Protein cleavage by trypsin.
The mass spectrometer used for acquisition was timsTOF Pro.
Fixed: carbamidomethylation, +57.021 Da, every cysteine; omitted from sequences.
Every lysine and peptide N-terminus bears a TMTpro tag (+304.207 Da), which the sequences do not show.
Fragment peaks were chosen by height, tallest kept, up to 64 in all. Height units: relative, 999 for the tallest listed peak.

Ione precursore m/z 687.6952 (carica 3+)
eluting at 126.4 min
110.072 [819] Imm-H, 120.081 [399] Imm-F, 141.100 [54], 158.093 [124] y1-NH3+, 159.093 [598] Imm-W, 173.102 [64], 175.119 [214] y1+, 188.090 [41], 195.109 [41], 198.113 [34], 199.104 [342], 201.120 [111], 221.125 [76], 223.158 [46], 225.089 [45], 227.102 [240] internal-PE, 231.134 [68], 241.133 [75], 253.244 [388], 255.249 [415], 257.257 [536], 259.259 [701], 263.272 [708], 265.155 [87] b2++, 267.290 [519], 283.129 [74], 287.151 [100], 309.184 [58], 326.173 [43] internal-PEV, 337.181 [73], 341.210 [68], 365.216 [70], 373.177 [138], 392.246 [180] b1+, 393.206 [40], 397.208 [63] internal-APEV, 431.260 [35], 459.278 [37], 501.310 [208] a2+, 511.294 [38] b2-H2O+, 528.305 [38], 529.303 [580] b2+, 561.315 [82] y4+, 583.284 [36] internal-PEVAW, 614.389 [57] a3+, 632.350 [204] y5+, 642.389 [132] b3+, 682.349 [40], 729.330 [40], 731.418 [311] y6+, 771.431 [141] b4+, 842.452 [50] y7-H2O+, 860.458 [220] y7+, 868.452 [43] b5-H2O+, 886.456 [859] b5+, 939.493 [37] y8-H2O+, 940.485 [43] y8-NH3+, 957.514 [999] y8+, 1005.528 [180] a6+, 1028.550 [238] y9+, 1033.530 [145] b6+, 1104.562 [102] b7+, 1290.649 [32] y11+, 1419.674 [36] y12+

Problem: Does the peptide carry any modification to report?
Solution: No reportable modification.

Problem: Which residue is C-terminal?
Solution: Arginine, R.

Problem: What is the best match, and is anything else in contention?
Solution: SHIEDFAPEVAWVTR (secure)

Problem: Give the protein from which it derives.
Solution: Bifunctional glutamate/proline--tRNA ligase (EPRS1, Q7SIA2), residues 1091 to 1105; the same sequence is also encoded elsewhere (other genes: 1).

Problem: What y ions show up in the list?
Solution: y1, y4, y5, y6, y7, y8, y9, y11 and y12.

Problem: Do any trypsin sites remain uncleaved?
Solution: No site was missed.

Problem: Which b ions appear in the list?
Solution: b1, b2, b3, b4, b5, b6 and b7.